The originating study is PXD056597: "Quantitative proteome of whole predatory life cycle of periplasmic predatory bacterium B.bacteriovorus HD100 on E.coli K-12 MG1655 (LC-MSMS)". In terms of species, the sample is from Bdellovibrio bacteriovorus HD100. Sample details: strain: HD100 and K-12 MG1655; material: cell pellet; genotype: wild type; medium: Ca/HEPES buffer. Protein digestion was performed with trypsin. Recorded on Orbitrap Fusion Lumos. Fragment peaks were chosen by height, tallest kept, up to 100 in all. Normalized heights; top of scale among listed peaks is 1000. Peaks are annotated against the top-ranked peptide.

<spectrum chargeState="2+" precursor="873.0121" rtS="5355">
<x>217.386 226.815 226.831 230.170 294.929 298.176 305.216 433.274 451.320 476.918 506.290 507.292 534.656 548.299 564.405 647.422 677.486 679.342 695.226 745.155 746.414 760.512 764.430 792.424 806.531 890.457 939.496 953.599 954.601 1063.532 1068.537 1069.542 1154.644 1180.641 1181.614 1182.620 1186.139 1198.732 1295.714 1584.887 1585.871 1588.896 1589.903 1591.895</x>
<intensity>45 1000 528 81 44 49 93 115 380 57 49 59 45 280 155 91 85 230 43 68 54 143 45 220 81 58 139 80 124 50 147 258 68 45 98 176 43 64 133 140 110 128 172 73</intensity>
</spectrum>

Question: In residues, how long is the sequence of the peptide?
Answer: Number of residues: 9.

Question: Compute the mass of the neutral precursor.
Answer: The neutral mass is 1744.010 Da, from (m/z − 1.00728) × 2.

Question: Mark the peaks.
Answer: 305.216 -> intact tag | 433.274 -> b1 | 451.320 -> y1 | 548.299 -> b2 | 564.405 -> y2 | 677.486 -> y3 | 679.342 -> b3 | 764.430 -> a4 | 792.424 -> b4 | 806.531 -> y4 | 939.496 -> b5 | 953.599 -> y5 | 1068.537 -> b6 | 1181.614 -> b7 | 1295.714 -> y8-17

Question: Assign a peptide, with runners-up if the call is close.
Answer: [+304.2071]-QDMIFEILK[+304.2071]
Confidence: 0.99

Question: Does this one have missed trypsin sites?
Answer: Missed cleavages: none.